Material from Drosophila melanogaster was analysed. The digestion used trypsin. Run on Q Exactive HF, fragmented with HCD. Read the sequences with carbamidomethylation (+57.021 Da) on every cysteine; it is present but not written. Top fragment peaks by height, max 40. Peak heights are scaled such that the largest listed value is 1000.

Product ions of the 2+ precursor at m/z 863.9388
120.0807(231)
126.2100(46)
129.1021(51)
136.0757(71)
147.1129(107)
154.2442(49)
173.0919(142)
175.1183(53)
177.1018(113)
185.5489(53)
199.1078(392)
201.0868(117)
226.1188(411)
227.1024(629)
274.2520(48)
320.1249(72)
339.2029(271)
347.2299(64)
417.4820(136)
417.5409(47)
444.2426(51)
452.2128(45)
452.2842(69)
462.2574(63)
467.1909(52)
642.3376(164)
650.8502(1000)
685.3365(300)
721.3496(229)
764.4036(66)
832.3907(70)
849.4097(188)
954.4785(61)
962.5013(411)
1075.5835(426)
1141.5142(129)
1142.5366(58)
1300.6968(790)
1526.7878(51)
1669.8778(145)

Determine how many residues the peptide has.
15 amino acid residues.

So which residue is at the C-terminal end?
The residue is lysine (K).

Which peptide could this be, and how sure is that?
AEPEPQLLQCVDSLK (prob. 0.99)

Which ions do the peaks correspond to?
650.8502: y11^2, 1300.6968: y11, 227.1024: int. EP, 1075.5835: y9, 962.5013: y8, 226.1188: int. PQ, 199.1078: int. EP-CO, 339.2029: int. PQL, 721.3496: y6, 849.4097: y7, 642.3376: y11-NH3^2, 173.0919: a2, 201.0868: b2, 147.1129: y1, 832.3907: y7-NH3, 452.2842: int. PQLL, 347.2299: y3, 462.2574: y4, 1526.7878: y13, 444.2426: y4-H2O, 129.1021: y1-H2O, 452.2128: int. PEPQ